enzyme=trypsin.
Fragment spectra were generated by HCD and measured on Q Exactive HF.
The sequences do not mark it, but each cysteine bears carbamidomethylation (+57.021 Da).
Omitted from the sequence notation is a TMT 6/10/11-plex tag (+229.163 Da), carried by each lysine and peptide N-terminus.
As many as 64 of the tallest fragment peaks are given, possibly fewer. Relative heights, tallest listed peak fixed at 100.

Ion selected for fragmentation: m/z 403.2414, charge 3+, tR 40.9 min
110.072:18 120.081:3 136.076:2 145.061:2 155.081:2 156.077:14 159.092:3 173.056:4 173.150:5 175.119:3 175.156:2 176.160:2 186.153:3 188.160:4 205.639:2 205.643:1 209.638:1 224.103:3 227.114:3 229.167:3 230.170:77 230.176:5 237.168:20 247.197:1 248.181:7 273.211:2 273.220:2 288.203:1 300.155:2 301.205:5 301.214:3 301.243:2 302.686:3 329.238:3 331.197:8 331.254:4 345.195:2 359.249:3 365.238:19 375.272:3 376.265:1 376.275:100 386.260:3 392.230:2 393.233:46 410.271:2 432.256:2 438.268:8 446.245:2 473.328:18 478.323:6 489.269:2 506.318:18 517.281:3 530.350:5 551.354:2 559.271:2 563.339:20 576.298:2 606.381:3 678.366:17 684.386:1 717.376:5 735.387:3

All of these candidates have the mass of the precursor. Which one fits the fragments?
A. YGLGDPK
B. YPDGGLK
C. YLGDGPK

The answer is C. Totals of matched b and y ions: 6 for A, 2 for B and 9 for C.

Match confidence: firm, 99%
Ion assignments: 376.275 is y1, 473.328 is y2, 237.168 is y2++, 530.350 is y3, 393.233 is b1, 506.318 is b2, 563.339 is b3, 678.366 is b4, 735.387 is b5, 359.249 is y1-NH3, 684.386 is y5-H2O, 717.376 is b5-H2O, 365.238 is a1, 478.323 is a2, 145.061 is internal-GD-CO, 155.081 is internal-GP, 173.056 is internal-GD, 136.076 is Imm-Y, 230.170 is whole tag